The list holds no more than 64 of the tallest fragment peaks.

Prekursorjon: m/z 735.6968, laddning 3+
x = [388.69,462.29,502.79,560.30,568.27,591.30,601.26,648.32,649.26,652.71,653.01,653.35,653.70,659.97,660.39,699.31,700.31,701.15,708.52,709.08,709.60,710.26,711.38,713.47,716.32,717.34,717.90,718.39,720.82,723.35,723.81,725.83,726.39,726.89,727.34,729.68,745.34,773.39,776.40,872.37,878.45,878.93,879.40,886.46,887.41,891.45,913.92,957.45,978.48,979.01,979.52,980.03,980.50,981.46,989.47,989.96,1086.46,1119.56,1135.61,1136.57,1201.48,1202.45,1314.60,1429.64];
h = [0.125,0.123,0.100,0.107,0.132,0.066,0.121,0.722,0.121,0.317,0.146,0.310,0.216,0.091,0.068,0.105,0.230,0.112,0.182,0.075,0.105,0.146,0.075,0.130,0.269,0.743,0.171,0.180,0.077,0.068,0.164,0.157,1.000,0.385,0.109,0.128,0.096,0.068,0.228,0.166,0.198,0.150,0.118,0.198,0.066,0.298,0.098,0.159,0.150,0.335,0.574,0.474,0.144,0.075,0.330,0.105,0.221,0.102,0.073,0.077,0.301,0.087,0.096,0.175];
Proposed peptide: ARPFEDGLAEDIDKGEVTSR
Certainty: 99%
Modified residues: none
Elemental formula: C93H149N27O35
Calculated monoisotopic mass: 2204.0709 Da
Mass error: -1.1 ppm
Cleavages seen: 12 of 19
Observed mass: 2204.069 Da
What each peak is:
  388.69 y7²⁺
  462.29 y4
  502.79 y9²⁺
  560.30 y10²⁺
  591.30 y5
  601.26 b5 or b11²⁺
  648.32 y6
  649.26 y6+i
  660.39 y12²⁺
  699.31 b6-NH3
  716.32 b6
  717.34 y13²⁺
  729.68 parent-H2O³⁺
  745.34 y14²⁺ or a7
  773.39 b7
  776.40 y7
  872.37 b16²⁺
  886.46 b8
  887.41 b8+i
  891.45 y8
  957.45 b9
  989.47 y18²⁺
  1086.46 b10
  1119.56 y10
  1201.48 b11
  1202.45 b11+i
  1314.60 b12
  1429.64 b13

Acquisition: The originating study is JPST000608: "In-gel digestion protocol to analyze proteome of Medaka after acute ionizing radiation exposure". Adult wild-type Medaka were either sham-exposed or acutely exposed to 0.5 Gy of caesium-137 gamma radiation, then dissected 24 h later into carcasses, organs and intestines. Tissue proteomes were compared by SDS-PAGE lane fractionation, in-gel tryptic digestion and LC-MS/MS to find radiation-responsive proteins. Digestion enzyme: trypsin. Fragment tolerance: 0.5 m/z.